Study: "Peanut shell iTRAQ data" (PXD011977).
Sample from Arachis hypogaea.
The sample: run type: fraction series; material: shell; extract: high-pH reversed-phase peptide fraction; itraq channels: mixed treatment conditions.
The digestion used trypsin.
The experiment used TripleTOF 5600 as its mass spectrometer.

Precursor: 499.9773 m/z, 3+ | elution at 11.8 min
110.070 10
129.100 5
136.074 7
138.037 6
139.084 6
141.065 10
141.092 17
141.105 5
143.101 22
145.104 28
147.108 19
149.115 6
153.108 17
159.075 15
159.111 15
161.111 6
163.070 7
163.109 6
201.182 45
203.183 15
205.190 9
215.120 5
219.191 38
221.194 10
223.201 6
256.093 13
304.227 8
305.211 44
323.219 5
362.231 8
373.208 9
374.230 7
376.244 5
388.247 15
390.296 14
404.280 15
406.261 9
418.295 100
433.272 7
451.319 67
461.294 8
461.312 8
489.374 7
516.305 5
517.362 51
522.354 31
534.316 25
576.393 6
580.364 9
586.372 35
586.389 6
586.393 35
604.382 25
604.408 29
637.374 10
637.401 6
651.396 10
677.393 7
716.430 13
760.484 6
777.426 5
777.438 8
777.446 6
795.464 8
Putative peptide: (itraq8)-IVSVGTDAK(itraq8) [99%]
Calculated monoisotopic mass: 1496.9024 Da
Precursor mass error: +5.1 ppm
Intensity explained: 38%
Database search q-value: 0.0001
Observed mass: 1496.910 Da
Residues the ladder does not order: none
Ion assignments: 451.319 -> y1, 522.354 -> y2, 637.374 -> y3, 795.464 -> y5, 418.295 -> b1, 517.362 -> b2, 604.408 -> b3, 760.484 -> b5, 777.438 -> y5-18, 586.389 -> b3-18, 390.296 -> a1, 489.374 -> a2, 576.393 -> a3, 305.211 -> intact tag